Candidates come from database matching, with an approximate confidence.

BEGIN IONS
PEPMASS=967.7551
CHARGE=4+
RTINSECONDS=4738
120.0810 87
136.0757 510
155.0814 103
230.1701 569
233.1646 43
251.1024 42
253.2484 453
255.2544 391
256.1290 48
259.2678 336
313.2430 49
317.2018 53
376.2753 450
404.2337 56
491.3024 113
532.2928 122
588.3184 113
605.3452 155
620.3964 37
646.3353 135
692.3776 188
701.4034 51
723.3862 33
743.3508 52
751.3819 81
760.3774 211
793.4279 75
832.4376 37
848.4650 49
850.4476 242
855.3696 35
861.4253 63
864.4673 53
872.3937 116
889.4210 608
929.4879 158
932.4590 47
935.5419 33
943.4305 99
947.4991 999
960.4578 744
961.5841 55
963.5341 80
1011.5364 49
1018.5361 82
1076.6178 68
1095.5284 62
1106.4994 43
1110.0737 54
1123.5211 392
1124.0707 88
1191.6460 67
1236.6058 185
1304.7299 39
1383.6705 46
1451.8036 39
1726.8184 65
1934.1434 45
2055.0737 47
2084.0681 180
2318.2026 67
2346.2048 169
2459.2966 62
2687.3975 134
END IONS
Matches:
  (tmt)-SSQNNEAYLFIN(deam)DK(tmt)YVLLDYAPGTSNDK(tmt) (confidence 95%)
Calculated monoisotopic mass: 3866.9823 Da
Intensity explained: 79%
Bond coverage: 24 of 27
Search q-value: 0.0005
Protein's organism: Pisum sativum
Order not fixed by the main ion series: I11-D13, L18-D19
Explained peaks: 376.2753 -> y1, 491.3024 -> y2, 605.3452 -> y3, 692.3776 -> y4, 793.4279 -> y5, 850.4476 -> y6, 947.4991 -> y7, 1018.5361 -> y8, 317.2018 -> b1, 404.2337 -> b2, 532.2928 -> b3, 646.3353 -> b4, 760.3774 -> b5, 889.4210 -> b6, 960.4578 -> b7, 1123.5211 -> b8, 1236.6058 -> b9, 1383.6705 -> b10, 1726.8184 -> b13, 2084.0681 -> b14, 1124.0707 -> b15^2+, 2346.2048 -> b16, 2459.2966 -> b17, 2687.3975 -> b19, 588.3184 -> y3-17, 832.4376 -> y6-18, 929.4879 -> y7-18, 743.3508 -> b5-17, 872.3937 -> b6-17, 943.4305 -> b7-17, 1106.4994 -> b8-17, 861.4253 -> a6, 932.4590 -> a7, 1095.5284 -> a8, 2318.2026 -> a16, 155.0814 -> int. PG, 256.1290 -> int. PGT, 620.3964 -> int. K(tmt)YV, 701.4034 -> int. IN(deam)DK(tmt), 751.3819 -> int. N(deam)DK(tmt)Y, 120.0810 -> immonium F, 136.0757 -> immonium Y, 230.1701 -> cleaved tag

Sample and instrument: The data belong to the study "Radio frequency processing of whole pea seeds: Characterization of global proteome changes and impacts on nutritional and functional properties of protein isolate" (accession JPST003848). This one is from Lathyrus oleraceus subsp. oleraceus. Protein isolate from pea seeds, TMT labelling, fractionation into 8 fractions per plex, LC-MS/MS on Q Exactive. Sample details: material: seed protein isolate. The protease here was trypsin. Acquisition instrument: Q Exactive.